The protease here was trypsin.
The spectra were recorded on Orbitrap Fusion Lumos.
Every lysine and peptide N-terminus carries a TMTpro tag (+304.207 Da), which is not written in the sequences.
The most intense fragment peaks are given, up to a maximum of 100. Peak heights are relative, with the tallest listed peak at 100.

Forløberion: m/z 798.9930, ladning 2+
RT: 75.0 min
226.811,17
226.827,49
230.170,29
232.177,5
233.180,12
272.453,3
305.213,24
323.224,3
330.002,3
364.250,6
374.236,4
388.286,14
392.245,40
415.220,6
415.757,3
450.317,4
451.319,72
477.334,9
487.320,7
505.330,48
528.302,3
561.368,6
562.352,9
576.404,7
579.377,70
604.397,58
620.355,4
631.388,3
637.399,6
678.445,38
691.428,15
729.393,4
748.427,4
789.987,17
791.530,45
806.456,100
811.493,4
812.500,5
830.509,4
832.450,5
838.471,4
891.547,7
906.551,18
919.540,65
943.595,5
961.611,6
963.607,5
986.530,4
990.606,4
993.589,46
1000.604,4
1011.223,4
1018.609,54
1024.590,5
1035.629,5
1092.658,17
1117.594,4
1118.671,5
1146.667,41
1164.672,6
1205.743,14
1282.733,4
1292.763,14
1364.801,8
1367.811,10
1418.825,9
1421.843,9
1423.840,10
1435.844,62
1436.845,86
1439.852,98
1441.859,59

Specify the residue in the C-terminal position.
K (lysine).

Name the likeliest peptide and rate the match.
- SLVSDLVQK, probability 0.99

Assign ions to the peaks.
ion	m/z
y1	451.32
y2	579.38
y3	678.45
y4	791.53
y5	906.55
y6	993.59
y7	1092.66
y8	1205.74
b1	392.25
b2	505.33
b3	604.40
b4	691.43
b5	806.46
b6	919.54
b7	1018.61
b8	1146.67
y2-H2O	561.37
y2-NH3	562.35
b2-H2O	487.32
b7-H2O	1000.60
a1	364.25
a2	477.33
a3	576.40
a6	891.55
a8	1118.67
parent-H2O++	789.99
int(LVSD)	415.22
intact tag	305.21

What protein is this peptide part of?
Putative phosphate regulon protein (Bd2761, Q6MJL4), residues 116 to 124.

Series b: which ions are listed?
b1, b2, b3, b4, b5, b6, b7 and b8.

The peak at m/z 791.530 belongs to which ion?
m/z 791.530 represents y4, namely the last 4 residues (LVQK), charge 1+.